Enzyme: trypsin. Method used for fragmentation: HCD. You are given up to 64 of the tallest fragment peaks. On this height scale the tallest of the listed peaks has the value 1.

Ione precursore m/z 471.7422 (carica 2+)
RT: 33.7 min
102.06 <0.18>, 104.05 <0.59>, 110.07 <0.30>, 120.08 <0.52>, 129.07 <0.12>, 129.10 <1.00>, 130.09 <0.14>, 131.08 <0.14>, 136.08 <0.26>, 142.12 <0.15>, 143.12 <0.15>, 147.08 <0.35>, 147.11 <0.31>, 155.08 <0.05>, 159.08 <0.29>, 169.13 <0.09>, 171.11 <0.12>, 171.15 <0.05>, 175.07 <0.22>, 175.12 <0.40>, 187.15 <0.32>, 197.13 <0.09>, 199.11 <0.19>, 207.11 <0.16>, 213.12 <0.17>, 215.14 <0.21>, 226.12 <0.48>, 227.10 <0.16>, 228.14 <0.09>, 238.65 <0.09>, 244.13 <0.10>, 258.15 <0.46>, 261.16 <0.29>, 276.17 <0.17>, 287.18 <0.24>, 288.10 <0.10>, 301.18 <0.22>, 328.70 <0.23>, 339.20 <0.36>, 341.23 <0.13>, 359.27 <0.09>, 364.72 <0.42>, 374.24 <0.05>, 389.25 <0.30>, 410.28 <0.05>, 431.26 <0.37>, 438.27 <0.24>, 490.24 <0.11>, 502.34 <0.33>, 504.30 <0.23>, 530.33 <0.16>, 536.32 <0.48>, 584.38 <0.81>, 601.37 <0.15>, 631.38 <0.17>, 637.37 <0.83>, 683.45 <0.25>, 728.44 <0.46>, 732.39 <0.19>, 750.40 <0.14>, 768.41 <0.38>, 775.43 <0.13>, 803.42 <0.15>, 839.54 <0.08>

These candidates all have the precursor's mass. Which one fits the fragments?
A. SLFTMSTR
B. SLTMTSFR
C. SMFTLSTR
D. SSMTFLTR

D, SSMTFLTR.

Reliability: very high, 99%
Fragment annotation:
m/z 637.37: y5
m/z 104.05: immonium M
m/z 120.08: immonium F
m/z 536.32: y4
m/z 175.12: y1
m/z 768.41: y6
m/z 147.08: a2
m/z 389.25: y3
m/z 175.07: b2
m/z 276.17: y2
m/z 750.40: y6-18
m/z 288.10: b3-18